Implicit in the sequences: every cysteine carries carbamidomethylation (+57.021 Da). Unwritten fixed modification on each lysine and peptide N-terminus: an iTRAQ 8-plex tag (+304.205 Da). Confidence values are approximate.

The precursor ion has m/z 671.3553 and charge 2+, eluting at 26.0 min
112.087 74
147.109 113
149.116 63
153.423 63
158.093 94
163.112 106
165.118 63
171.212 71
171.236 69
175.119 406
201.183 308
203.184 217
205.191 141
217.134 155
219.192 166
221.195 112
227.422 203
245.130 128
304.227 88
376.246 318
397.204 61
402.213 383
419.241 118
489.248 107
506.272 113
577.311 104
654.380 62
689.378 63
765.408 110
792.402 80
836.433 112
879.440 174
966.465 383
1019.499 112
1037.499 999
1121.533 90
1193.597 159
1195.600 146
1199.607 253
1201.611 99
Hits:
1) ASSSQASPFR	0.99
Chemical formula: C50[13C]7H92N17[15N]O19; Calculated monoisotopic mass: 1340.6991 Da; Share of listed intensity explained: 39%; Order taken from the database: S4-Q5, P8-F9
Peaks accounted for:
175.12: y1
419.24: y3
506.27: y4
577.31: y5
792.40: y7
879.44: y8
966.47: y9
376.25: b1
765.41: b5
836.43: b6
158.09: y1-NH3
402.21: y3-NH3
489.25: y4-NH3
112.09: Imm-R-NH3

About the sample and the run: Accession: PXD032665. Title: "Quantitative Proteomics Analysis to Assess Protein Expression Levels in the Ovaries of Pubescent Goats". The sample was obtained from Capra hircus. Experimental condition: strain: Anhui white goat; material: ovary; itraq mix: prepubertal and pubertal ovaries. The peptides result from digestion with trypsin. Instrument used: Q Exactive HF.